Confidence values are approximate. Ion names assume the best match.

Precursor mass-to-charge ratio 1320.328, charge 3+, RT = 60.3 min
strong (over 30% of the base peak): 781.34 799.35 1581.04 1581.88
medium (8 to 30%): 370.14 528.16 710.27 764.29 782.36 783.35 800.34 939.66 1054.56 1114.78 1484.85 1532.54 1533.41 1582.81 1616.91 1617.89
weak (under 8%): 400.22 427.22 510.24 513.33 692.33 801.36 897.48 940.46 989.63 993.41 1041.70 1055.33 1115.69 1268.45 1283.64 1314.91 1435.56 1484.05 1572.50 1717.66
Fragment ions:
y(4) 513.33
y(6)++ 370.14
y(8) 897.48
y(18)++ 939.66
y(22)++ 1114.78
y(29)++ 1532.54
y(30)++ 1581.04
y(30)+++ 1054.56
b(6) 528.16
b(9) 799.35
b(11) 993.41
b(21)++ 1041.70
b(6)-H2O 510.24
b(8)-H2O 710.27
b(9)-H2O 781.34
b(9) isotope 800.34
Proposed peptide: TGPSGQSLAPPPPPYRQPPGVPNGPSSPTNESAPELPQR
Confidence in the match: 0.90
Mods: none
Theoretical neutral mass: 3957.9609 Da
Matched intensity: 48%
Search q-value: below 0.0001
Source protein: WAS/WASL-interacting protein family member 2 (WIPF2, Q8TF74)
Protein positions: 241-279
Protein's organism: Homo sapiens
Measured neutral mass: 3957.962 Da
Order not fixed by the main ion series: T1-Q6, S7-A9, P12-Q17, P18-V21, P22-E31, S32-A33, P34-E35, L36-R39

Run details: Source species: Homo sapiens. The study asks whether the two splice isoforms of CDC42, the ubiquitous (CDC42u) and the brain isoform (CDC42b), bind different partners. GFP-tagged constitutively active forms of each isoform, and a GFP-only control, were expressed in HEK cells and pulled down with GFP-Trap beads. Co-precipitated proteins were identified by LC-MS/MS with 4 replicates per condition. Recorded for this sample: strain: HEK; material: cell lysate; extract: GFP-Trap immunoprecipitation, on-bead trypsin/LysC digest; time: 2 days after transfection. Proteins were proteolysed with trypsin. For these measurements the instrument was Orbitrap Fusion and fragmentation was done by HCD. Fragment tolerance: 0.5 m/z.